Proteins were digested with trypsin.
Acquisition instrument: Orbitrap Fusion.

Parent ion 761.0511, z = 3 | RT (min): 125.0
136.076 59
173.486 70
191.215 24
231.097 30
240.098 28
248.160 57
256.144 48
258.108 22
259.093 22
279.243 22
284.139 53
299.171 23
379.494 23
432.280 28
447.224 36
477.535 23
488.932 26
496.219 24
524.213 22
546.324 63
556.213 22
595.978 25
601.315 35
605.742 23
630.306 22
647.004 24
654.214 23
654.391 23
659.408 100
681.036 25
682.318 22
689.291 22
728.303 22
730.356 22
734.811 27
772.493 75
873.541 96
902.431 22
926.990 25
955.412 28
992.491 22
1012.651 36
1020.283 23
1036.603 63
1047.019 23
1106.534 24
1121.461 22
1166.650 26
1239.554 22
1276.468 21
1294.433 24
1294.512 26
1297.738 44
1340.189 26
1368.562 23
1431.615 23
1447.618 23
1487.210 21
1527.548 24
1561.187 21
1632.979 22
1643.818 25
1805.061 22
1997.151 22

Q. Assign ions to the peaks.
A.
y2	248.160
y4	432.280
y5	546.324
y6	659.408
y7	772.493
y8	873.541
y9	1036.603
b2	259.093
b5	689.291
b4-H2O	524.213
b6-H2O	728.303
a2	231.097
int(LNA)	299.171
int(FGIE)	447.224
int(PWFGI)	601.315
int(PWFGIE)	730.356
imm(Y)	136.076

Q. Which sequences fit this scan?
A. EEPWFGIEQEYTLLNAITK
Match probability: 0.99

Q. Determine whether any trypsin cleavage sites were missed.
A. Zero missed sites.

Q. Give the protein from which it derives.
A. Glutamine synthetase cytosolic isozyme (GLN1, Q42688), residues 149 to 167 (other genes whose proteins hold it: 1).

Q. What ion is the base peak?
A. The ion at m/z 659.408 is y6, corresponding to the last 6 residues (LNAITK), charge 1+.

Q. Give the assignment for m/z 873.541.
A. The annotation at m/z 873.541 is y8, which stands for the last 8 residues (TLLNAITK), charge 1+.